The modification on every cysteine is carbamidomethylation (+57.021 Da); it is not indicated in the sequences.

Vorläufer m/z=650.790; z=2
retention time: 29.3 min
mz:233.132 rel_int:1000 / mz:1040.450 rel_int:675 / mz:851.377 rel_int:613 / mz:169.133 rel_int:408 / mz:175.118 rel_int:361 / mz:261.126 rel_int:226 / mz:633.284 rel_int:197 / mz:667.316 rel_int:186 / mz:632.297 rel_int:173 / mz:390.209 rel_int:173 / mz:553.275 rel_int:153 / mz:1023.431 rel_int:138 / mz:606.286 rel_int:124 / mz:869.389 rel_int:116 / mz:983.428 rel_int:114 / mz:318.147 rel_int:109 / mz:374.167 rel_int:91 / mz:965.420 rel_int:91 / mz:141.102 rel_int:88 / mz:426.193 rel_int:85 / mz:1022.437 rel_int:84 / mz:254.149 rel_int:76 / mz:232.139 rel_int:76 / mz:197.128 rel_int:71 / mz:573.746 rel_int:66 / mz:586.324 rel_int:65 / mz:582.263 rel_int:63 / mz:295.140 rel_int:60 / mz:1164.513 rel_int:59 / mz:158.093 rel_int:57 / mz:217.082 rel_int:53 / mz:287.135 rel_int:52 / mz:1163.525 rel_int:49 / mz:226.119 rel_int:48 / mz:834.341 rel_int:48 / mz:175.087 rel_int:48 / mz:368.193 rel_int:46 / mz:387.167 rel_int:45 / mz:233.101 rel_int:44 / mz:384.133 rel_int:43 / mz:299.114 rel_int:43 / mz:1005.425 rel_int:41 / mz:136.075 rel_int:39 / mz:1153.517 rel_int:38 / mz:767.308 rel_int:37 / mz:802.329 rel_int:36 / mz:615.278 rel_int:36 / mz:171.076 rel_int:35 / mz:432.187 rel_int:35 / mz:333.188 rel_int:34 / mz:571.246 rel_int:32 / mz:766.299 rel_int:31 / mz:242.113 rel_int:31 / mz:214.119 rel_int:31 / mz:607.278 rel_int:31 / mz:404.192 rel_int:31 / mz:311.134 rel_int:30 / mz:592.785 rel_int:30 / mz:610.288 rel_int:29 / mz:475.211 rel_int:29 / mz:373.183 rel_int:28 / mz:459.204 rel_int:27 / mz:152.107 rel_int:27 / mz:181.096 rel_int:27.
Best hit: M[Oxidation]IGNW[Oxidation]NYGTGR
How sure: high, 90%
Other candidates: none in contention
Molecular formula: C55H81N17O18S
Calculated monoisotopic mass: 1299.5666 Da
Matched intensity: 65%
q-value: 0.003
Protein: Small ribosomal subunit protein uS9 (rpsI, Q1LRC9)
Order not fixed by the main ion series: M1-I2
Marked peaks:
Y immonium	136.08
y1-NH3	158.09
y1	175.12
b2-CH4SO	197.13
y2	232.14
a2	233.13
b3-CH4SO	254.15
b2	261.13
b3	318.15
y3	333.19
b4-CH4SO	368.19
y4-NH3	373.18
y4	390.21
a4	404.19
y7-H2O^2	426.19
b4	432.19
y5	553.28
y6	667.32
y7-H2O	851.38
y7	869.39
y8-H2O	965.42
y8	983.43
y9-H2O	1022.44
y9-NH3	1023.43
y9	1040.45

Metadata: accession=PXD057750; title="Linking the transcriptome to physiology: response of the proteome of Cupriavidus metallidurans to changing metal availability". The material is from Cupriavidus metallidurans CH34. Experimental condition: medium: Tris-buffered mineral salt medium with sodium gluconate. Cleavage enzyme: trypsin. The instrument in this experiment was Orbitrap Exploris 480; ions were fragmented by HCD.